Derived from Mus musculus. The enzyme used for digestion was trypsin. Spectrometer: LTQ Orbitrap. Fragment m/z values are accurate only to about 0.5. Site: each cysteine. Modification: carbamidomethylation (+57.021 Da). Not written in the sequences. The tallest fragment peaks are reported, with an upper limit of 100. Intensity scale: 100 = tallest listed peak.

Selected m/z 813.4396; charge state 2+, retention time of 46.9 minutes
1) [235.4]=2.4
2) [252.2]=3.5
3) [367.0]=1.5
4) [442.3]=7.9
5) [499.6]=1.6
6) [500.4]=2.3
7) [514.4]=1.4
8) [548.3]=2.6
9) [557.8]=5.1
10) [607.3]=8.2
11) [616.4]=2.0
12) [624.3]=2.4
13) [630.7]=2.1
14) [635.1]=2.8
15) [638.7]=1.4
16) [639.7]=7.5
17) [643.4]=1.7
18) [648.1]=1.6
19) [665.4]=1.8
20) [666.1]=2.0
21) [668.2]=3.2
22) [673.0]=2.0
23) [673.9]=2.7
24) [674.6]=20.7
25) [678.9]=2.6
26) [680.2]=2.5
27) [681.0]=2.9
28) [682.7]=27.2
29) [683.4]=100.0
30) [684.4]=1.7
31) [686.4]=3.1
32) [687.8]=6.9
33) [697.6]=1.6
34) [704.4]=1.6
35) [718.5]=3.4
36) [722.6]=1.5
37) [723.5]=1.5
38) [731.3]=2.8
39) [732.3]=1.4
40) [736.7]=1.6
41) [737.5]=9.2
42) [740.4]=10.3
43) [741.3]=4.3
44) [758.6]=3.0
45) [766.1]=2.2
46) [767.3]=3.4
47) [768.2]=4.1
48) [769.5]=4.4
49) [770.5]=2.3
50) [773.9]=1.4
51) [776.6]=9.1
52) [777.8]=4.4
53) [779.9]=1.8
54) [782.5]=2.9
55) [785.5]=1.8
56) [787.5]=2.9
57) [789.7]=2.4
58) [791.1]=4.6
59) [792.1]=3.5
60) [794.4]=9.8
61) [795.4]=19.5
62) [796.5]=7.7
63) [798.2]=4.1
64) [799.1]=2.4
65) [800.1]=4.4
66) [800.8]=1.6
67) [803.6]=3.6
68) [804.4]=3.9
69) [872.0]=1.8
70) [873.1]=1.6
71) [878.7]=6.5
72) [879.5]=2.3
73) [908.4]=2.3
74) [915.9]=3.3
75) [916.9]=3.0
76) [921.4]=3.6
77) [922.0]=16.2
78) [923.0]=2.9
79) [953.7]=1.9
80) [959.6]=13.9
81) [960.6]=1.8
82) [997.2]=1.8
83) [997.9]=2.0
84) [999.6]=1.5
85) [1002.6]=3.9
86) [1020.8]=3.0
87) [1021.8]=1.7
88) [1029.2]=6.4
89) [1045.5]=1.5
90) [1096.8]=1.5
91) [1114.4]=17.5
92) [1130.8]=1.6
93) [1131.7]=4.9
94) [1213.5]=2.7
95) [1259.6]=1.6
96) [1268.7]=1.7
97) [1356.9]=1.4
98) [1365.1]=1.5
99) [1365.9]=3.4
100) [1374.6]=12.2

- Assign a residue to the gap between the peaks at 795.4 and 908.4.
  Gap 113.0: leucine or isoleucine (L/I), residue mass 113.1.

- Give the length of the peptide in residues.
  14 residues long.

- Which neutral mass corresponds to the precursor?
  1624.865 Da, obtained as 2 × (m/z − 1.00728).

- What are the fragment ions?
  {"252.2": "y2 +VK[+6.0201]", "718.5": "y6", "1002.6": "y9 +NGI", "1131.7": "y10 +E", "683.4": "y12^2+ +PH", "740.4": "y13^2+ +I", "624.3": "b5", "795.4": "b7 +NG", "908.4": "b8 +I", "1374.6": "b12", "737.5": "b13^2+ +V", "1114.4": "y10-NH3", "674.6": "y12-H2O^2+", "607.3": "b5-NH3", "796.5": "b7 isotope"}

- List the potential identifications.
  FIPHENGIHTIDVK[+6.0201]
ID confidence: high, 99%

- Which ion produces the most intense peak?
  The peak at m/z 683.4 is assigned to y12^2+, which represents the last 12 residues (PHENGIHTIDVK), charge 2+.

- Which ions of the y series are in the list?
  y2, y6, y9, y10, y12 and y13.